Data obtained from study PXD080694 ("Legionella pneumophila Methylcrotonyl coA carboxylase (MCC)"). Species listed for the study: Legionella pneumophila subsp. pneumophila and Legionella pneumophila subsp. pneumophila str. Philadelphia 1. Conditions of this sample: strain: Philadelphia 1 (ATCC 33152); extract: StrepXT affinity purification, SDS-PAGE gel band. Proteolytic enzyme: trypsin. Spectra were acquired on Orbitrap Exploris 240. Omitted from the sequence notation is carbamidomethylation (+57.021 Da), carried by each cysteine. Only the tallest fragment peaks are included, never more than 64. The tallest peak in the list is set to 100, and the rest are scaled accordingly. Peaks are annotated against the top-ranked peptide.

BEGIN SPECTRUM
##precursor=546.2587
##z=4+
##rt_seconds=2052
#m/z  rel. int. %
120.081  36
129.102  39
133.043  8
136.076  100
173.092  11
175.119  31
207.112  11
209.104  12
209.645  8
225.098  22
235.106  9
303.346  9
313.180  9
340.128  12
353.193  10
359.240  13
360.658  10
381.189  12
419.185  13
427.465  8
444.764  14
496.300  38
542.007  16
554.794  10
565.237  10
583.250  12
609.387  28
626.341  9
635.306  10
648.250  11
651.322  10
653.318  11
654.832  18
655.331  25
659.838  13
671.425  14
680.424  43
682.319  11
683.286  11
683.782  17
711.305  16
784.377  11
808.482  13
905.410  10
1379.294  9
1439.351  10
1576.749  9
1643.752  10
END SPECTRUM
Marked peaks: y(1) 175.119, y(3) 359.240, y(4) 496.300, y(5) 609.387, y(6) 680.424, y(8)^2 444.764, y(18)^3 653.318, y(19)^3 682.319, b(2) 225.098, b(4) 381.189, b(6) 583.250, b(7)^2 360.658, b(13)^2 683.286, b(6)-H2O 565.237, a(4) 353.193, prec-NH3^4 542.007, internal YA-CO 207.112, internal AH 209.104, internal YA 235.106, internal SDH 340.128, imm(Y) 136.076, b(13)^2+i 683.782
Interpretation: HSGVSDHYAEND[Dehydrated]AHALHLAR
Reliability: 60%
Could also be: HSGVSDHYAE[Dehydrated]NDAHALHLAR (prob. 25%); something else (prob. 15%)
From protein: Propionyl CoA carboxylase beta subunit (lpg1827, Q5ZUH1)
Measured neutral mass: 2181.006 Da